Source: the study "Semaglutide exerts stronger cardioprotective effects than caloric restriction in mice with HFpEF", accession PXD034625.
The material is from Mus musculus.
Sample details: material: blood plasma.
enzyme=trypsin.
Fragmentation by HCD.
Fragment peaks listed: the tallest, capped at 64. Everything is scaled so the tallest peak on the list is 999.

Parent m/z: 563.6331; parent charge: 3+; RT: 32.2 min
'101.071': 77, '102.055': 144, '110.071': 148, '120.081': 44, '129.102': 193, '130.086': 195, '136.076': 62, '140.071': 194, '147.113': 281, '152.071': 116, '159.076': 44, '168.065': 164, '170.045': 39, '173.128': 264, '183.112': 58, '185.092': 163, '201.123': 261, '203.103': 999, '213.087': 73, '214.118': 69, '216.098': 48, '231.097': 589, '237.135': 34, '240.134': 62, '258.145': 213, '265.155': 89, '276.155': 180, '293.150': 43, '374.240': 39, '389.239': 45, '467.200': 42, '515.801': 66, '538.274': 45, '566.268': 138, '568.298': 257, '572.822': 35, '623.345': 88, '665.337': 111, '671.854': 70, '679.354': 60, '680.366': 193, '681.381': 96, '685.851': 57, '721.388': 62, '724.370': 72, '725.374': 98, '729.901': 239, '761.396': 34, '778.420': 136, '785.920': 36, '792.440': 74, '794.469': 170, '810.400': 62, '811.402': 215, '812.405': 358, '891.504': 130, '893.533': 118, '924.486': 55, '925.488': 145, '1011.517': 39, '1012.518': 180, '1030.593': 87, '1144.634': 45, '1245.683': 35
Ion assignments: no ion series assigned
Matches: not identified